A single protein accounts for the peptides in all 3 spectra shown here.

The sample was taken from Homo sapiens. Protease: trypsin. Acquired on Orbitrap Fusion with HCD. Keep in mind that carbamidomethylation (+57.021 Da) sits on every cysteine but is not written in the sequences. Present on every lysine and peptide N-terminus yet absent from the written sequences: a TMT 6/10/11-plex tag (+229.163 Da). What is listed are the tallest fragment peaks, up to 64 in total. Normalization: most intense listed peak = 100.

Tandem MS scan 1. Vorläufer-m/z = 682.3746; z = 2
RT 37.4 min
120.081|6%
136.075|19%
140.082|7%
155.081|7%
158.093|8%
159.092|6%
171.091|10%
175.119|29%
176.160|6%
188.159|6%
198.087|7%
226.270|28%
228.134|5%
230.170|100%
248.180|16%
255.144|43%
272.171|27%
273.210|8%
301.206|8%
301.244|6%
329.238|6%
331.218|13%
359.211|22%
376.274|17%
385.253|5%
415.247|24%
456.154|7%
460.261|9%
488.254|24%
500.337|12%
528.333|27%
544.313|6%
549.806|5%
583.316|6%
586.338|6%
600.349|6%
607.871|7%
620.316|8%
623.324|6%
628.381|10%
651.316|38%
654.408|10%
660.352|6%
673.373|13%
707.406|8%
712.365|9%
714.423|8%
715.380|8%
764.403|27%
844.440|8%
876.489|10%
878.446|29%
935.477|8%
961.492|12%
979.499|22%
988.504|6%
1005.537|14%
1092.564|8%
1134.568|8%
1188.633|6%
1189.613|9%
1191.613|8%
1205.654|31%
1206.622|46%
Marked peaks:
ion	m/z
immonium Y	136.075
y1-NH3	158.093
y1	175.119
int(IN)	228.134
intact tag	230.170
y2-NH3	255.144
y2	272.171
a1	331.218
b1	359.211
y3	385.253
a2	460.261
b2	488.254
y5-NH3	583.316
y5	600.349
a3	623.324
b3	651.316
prec-H2O^2	673.373
b4	764.403
y7	876.489
b5	878.446
b6-H2O	961.492
b6	979.499
y8-NH3	988.504
y8	1005.537
b7	1092.564
b8	1189.613
Call: EEYINTLPR (99%)

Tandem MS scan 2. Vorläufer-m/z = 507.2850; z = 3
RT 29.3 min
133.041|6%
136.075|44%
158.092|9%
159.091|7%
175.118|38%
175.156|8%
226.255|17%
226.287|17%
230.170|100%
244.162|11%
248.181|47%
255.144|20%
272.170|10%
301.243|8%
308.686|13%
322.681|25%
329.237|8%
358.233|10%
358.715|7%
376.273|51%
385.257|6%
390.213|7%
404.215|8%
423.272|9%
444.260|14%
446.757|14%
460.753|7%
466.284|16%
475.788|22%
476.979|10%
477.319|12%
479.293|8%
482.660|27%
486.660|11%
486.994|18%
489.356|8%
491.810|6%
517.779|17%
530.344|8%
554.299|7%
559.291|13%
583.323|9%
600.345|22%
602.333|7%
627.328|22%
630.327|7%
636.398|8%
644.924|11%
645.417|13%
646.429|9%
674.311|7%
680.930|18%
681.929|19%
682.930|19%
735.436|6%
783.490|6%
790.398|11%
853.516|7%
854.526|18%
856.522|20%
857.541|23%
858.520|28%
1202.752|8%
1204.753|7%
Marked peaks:
ion	m/z
immonium Y	136.075
y1-NH3	158.092
y1	175.118
intact tag	230.170
y2-NH3	255.144
y2	272.170
b3^2	322.681
y3	385.257
b4^2	404.215
b5^2	460.753
b6^2	517.779
b7-H2O^2	559.291
y5-NH3	583.323
y5	600.345
b3-NH3	627.328
b4-NH3	790.398
Call: REEYINTLPR (99%)

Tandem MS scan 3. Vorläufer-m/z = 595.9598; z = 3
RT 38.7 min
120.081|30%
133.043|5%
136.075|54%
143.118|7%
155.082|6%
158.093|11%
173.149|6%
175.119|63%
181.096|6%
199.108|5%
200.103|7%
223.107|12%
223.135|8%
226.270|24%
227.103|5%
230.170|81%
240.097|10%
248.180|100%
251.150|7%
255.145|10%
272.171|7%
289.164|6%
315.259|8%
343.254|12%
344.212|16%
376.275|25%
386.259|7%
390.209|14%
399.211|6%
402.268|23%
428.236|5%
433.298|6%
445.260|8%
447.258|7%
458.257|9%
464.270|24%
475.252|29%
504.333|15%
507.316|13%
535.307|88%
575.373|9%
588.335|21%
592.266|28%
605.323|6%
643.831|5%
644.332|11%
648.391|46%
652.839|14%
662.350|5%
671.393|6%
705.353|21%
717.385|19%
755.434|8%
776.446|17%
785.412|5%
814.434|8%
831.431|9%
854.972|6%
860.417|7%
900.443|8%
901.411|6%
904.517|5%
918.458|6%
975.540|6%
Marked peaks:
ion	m/z
immonium Y	136.075
y1-NH3	158.093
y1	175.119
intact tag	230.170
b1	344.212
y3	390.209
a2	447.258
b2	475.252
b3	588.335
y5	592.266
y6	705.353
b4	717.385
b5	831.431
b6-H2O	900.443
b6	918.458
Call: NMIENSYLSDNTR (99%)

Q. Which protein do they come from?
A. Rho GTPase-activating protein 5 (ARHGAP5, Q13017).